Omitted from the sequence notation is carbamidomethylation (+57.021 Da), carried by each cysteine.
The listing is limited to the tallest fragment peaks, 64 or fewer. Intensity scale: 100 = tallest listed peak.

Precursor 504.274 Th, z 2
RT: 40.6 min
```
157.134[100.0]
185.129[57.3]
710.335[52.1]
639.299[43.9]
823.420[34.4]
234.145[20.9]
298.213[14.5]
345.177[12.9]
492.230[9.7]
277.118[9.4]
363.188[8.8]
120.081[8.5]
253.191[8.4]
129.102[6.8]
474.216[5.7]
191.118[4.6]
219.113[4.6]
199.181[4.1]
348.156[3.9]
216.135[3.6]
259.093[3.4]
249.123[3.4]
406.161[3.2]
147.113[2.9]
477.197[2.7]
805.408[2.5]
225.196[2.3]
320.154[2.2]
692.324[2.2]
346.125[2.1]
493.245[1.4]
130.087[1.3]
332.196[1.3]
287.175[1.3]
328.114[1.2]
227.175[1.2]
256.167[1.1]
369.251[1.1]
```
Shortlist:
* ALLAFQ(deam)ESK, probability 0.99
Matched intensity: 97%
From protein: C4b-binding protein beta chain (C4BPB, P20851)
Residues: 205-213
Residues whose order the peaks leave open: A1-L2
Peak annotations: {"147.113": "y_1+ +K", "234.145": "y_2+ +S", "363.188": "y_3+ +E", "492.230": "y_4+ +Q(deam)", "639.299": "y_5+ +F", "320.154": "y_5++", "710.335": "y_6+ +A", "823.420": "y_7+ +L", "185.129": "b_2+ +AL", "298.213": "b_3+ +L", "369.251": "b_4+ +A", "129.102": "y_1-H2O+", "130.087": "y_1-NH3+", "216.135": "y_2-H2O+", "345.177": "y_3-H2O+", "474.216": "y_4-H2O+", "692.324": "y_6-H2O+", "805.408": "y_7-H2O+", "157.134": "a_2+", "191.118": "int(AF-CO)", "199.181": "int(LL-CO)", "219.113": "int(AF)", "227.175": "int(LL)", "249.123": "int(FQ(deam)-CO)", "259.093": "int(Q(deam)E)", "277.118": "int(FQ(deam))", "328.114": "int(Q(deam)ES-H2O)", "332.196": "int(LAF)", "346.125": "int(Q(deam)ES)", "348.156": "int(AFQ(deam))", "406.161": "int(FQ(deam)E)", "477.197": "int(AFQ(deam)E)", "120.081": "F immonium"}

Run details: Sample origin: Homo sapiens. The proteins were cleaved with trypsin. Precursors were fragmented using HCD.